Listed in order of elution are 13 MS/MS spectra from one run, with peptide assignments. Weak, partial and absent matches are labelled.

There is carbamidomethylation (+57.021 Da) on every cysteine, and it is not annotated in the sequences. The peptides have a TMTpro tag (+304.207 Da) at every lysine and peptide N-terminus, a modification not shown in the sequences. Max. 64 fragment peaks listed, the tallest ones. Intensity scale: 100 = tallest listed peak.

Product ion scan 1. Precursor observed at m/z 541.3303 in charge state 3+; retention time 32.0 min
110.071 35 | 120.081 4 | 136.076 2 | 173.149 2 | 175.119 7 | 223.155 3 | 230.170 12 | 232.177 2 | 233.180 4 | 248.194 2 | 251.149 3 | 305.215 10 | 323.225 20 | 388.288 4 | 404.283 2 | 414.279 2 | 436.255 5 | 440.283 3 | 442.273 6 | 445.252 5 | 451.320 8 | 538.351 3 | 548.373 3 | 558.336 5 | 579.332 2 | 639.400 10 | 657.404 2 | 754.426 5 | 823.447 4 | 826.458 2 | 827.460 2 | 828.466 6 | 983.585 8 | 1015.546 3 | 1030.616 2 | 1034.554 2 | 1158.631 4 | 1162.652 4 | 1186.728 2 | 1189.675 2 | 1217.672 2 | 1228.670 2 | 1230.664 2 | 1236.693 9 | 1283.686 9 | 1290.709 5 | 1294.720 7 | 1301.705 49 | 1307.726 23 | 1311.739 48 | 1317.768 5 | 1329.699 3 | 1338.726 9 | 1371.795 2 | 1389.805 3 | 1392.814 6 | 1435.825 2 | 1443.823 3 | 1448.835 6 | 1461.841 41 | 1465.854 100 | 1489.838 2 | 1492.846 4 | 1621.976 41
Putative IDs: unknown

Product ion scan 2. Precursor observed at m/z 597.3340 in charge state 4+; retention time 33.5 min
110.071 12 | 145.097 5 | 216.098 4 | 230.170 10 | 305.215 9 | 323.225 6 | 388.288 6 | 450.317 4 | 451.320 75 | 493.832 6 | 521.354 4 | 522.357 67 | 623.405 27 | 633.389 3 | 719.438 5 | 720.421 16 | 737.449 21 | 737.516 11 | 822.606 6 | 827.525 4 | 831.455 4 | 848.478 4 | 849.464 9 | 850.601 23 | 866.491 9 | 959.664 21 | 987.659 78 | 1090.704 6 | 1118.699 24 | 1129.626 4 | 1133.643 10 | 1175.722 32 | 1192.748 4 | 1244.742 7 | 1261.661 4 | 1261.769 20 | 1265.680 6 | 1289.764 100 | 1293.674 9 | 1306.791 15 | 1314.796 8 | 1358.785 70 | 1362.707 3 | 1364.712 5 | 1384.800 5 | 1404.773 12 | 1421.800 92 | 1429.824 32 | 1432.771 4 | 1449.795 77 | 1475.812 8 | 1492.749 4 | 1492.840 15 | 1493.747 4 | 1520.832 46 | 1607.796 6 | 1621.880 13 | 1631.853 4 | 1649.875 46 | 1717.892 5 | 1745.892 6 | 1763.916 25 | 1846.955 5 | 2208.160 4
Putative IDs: unassigned

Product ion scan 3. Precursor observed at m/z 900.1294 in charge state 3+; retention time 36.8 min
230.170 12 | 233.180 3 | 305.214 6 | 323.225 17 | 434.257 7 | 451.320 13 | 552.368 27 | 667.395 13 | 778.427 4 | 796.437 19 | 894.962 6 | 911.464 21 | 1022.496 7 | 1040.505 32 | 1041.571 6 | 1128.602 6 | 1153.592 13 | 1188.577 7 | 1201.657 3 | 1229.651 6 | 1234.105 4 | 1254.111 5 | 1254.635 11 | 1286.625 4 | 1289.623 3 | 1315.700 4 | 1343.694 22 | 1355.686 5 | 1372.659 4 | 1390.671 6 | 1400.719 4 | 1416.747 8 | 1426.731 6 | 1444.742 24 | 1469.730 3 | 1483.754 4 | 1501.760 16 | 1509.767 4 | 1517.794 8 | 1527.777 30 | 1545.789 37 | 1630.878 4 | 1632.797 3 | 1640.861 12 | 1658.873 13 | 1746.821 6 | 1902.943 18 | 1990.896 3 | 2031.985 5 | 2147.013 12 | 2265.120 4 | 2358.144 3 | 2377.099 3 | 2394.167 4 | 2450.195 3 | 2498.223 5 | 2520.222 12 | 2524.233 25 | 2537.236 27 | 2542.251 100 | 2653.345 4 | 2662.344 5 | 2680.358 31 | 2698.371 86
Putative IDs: unassigned

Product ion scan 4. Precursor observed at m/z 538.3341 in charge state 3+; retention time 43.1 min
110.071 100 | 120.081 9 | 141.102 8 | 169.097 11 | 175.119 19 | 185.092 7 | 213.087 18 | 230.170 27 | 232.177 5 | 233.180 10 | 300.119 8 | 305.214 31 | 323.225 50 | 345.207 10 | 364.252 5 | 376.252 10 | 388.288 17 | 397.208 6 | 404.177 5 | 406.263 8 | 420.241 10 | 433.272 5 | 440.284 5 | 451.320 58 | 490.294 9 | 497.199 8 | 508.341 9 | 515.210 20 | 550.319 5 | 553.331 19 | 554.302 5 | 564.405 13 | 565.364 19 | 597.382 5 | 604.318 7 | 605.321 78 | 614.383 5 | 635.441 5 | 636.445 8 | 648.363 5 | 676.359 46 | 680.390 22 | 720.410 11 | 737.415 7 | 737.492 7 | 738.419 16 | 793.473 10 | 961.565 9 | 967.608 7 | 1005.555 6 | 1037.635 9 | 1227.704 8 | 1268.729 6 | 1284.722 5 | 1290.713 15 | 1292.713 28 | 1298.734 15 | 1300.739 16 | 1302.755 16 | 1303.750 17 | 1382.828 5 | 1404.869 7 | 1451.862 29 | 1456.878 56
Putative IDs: no reliable match

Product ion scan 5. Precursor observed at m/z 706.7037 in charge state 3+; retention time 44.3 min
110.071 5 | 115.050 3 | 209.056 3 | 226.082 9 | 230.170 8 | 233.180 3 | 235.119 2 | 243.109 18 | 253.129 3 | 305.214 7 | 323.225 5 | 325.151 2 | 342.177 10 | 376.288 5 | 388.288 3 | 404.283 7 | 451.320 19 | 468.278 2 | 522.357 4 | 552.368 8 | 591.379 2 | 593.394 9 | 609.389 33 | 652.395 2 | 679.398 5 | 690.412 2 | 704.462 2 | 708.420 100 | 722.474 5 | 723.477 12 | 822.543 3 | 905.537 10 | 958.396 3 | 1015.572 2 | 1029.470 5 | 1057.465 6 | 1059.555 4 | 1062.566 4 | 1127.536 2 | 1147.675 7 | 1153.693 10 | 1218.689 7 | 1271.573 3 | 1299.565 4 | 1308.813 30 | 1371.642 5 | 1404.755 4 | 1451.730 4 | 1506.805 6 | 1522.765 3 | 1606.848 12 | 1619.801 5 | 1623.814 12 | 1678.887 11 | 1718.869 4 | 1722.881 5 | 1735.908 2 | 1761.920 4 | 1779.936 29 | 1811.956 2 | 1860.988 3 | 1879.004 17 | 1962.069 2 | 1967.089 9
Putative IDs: no peptide assigned

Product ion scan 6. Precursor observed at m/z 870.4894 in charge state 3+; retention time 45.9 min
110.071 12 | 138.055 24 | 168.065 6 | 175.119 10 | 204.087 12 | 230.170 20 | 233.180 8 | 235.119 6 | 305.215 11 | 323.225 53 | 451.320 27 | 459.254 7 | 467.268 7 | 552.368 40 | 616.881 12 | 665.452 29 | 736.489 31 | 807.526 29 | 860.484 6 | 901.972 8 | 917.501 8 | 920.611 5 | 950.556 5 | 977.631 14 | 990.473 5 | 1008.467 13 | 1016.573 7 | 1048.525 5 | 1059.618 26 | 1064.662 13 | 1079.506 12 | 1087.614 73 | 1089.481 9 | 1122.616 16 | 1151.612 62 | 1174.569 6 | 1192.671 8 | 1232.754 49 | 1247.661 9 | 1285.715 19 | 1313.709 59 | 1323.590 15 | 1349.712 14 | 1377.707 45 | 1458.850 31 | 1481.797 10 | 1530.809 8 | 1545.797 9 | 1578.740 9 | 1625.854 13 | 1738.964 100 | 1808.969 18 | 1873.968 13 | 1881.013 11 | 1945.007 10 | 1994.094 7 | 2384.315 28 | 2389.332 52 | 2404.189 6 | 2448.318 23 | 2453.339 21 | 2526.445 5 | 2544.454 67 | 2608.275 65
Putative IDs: no reliable match
Part of the spectrum fits: QLEGQGVAESNLATSGSGQSSAAR, 3+, precursor 870.44. Ions: y1 175.119, b5 860.484, b6 917.501, y11 1008.467, b7 1016.573, y12 1079.506, b8 1087.614, b12 1530.809

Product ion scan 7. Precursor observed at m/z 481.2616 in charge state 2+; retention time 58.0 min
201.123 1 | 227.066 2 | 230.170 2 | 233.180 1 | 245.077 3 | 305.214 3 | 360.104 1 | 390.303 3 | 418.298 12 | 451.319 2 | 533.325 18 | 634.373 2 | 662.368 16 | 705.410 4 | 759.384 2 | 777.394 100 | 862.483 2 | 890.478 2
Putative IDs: no reliable match

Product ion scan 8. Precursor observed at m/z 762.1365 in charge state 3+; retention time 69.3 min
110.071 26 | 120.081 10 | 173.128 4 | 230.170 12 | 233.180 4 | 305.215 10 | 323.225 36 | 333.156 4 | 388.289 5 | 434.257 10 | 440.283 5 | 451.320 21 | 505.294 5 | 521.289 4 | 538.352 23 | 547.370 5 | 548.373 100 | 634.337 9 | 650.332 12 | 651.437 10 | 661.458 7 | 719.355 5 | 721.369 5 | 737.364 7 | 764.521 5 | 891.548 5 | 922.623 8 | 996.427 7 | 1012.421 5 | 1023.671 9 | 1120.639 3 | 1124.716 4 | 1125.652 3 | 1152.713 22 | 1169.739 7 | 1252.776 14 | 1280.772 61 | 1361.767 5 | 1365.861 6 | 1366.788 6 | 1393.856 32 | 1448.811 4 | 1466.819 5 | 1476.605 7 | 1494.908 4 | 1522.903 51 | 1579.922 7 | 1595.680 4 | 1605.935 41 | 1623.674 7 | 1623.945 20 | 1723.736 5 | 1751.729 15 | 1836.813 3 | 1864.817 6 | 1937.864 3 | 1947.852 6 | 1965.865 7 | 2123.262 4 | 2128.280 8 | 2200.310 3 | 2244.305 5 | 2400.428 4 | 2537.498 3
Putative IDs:
1. WVKASGRTEPLK: 0.40
Fragment ions:
ion	m/z
tag ion	305.215
y1	451.320
b4-H2O^2+	538.352
y3	661.458
y5	891.548
a7	1365.861
b7	1393.856
b8	1494.908
b9-H2O	1605.935
b9	1623.945

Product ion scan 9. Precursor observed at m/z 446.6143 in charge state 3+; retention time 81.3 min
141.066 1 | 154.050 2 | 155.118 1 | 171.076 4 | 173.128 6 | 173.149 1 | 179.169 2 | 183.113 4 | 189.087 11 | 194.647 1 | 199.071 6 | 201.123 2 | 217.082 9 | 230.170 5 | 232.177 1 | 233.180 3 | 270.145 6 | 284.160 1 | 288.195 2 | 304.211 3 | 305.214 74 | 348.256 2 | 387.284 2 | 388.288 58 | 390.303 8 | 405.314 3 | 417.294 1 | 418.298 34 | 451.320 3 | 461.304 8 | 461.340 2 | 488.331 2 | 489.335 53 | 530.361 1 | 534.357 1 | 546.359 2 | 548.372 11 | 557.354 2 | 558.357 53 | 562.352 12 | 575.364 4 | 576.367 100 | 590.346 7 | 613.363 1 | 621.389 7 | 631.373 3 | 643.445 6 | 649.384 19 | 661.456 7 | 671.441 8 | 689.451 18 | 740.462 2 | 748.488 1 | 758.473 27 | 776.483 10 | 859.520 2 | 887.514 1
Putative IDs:
1. LGDSIPK: 0.65
Fragment ions:
ion	m/z
tag ion	305.214
a1	390.303
b1	418.298
y1	451.320
y2-H2O	530.361
y2	548.372
a3	562.352
b3	590.346
y3-H2O	643.445
y3	661.456
y4	748.488
a6	859.520
b6	887.514

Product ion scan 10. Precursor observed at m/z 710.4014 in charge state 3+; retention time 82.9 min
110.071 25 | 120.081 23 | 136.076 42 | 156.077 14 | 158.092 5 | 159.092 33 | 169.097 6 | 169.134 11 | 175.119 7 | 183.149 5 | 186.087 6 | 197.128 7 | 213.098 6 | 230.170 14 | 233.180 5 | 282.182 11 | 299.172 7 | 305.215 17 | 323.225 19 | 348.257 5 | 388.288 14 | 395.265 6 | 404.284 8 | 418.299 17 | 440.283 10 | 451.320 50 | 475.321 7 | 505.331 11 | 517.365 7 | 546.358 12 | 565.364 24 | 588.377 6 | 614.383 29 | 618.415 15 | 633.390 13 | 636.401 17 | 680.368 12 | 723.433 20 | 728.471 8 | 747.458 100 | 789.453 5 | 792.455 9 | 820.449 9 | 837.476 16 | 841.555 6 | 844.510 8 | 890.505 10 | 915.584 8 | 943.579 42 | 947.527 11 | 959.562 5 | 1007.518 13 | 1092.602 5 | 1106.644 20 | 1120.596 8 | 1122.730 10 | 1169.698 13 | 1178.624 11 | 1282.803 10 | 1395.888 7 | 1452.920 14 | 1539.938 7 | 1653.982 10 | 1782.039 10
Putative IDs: no confident match

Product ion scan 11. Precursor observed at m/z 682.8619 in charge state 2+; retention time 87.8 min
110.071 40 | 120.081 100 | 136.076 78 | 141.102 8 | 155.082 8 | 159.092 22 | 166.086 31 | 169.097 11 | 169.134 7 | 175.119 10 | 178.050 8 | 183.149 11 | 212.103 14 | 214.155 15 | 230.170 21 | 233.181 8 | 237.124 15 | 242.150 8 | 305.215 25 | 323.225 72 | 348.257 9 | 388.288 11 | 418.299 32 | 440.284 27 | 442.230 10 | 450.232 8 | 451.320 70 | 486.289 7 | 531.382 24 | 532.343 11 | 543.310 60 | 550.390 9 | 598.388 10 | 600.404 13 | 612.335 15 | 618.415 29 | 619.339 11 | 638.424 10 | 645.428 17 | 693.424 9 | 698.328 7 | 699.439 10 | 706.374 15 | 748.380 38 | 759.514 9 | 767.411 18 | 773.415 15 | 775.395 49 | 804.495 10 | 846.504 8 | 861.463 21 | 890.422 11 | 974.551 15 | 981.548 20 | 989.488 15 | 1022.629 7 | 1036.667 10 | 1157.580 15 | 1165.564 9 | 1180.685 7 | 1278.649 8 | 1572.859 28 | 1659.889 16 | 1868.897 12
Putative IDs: no reliable match

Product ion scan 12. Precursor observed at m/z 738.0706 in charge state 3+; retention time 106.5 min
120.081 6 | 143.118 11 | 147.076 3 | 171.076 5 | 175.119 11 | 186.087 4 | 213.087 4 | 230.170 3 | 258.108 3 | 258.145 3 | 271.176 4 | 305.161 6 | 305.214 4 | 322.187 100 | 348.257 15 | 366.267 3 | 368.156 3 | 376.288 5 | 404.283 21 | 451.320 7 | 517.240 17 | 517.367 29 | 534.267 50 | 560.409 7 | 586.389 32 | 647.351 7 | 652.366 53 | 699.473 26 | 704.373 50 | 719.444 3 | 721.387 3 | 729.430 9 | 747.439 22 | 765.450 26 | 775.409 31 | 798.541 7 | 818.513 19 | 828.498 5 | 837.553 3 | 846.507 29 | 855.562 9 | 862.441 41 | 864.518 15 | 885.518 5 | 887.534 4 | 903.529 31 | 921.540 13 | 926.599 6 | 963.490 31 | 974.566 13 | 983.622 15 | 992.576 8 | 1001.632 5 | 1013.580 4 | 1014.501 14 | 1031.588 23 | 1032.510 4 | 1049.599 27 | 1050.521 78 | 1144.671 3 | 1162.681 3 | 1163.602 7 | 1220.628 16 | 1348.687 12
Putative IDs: no reliable match

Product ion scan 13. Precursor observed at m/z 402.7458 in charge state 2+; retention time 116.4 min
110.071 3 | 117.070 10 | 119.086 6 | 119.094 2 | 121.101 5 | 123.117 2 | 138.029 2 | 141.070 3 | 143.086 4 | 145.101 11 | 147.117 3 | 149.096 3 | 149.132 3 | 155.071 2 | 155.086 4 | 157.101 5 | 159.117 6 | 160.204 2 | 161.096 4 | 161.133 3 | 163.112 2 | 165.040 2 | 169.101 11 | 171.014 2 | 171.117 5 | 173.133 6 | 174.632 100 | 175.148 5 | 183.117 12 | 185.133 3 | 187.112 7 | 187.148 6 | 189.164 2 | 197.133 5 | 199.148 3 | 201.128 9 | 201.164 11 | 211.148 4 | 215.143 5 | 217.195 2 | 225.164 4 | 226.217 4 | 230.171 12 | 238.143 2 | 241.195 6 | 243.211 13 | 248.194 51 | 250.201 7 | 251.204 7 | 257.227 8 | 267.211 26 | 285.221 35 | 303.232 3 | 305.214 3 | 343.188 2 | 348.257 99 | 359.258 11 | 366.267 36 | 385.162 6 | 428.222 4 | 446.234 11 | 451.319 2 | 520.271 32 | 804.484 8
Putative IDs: unassigned

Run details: The sample was sourced from Rattus norvegicus. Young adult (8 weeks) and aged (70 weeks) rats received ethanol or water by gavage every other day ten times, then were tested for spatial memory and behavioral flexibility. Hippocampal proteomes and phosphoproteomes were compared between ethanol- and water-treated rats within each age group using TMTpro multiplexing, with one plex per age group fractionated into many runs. Sample details: material: hippocampus; time: young adult (8 weeks old at start); tmt mix: ethanol gavage and water gavage rats; fraction: 14. The protease used was trypsin. MS/MS acquired on Q Exactive HF.